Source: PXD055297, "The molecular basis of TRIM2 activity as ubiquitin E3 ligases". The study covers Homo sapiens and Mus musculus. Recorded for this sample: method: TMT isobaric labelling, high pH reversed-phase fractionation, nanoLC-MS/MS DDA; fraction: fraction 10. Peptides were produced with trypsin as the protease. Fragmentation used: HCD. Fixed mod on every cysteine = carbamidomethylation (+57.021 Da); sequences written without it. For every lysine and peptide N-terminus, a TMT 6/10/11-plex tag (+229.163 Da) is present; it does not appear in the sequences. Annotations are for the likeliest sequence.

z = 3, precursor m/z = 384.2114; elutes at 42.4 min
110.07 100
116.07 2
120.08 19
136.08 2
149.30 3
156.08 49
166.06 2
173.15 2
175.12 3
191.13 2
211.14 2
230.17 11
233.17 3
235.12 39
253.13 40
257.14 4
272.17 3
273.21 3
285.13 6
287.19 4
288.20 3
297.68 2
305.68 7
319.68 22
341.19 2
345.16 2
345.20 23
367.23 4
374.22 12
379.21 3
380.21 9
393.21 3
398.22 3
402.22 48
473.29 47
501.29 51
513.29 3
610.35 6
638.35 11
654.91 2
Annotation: 156.08 y1, 253.13 y2, 513.29 y4, 257.14 y4^2, 345.20 b1, 402.22 b2, 501.29 b3, 638.35 b4, 319.68 b4^2, 393.21 b5^2, 235.12 y2-18, 374.22 a2, 473.29 a3, 610.35 a4, 211.14 int(LP), 285.13 int(HF), 398.22 int(HFL), 110.07 imm H, 120.08 imm F, 230.17 intact tag
Candidate: DGVHFLPH (confidence 0.99)
Modified residues: only the fixed ones
Molecular formula: C51[13C]4H80N13[15N]O13
Intensity explained: 89%
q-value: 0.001
From protein: Girdin (Ccdc88a, Q5SNZ0)
Position in protein: 219-226
Species: Mus musculus
Specificity: one end was not made by the enzyme
Order not fixed by the main ion series: none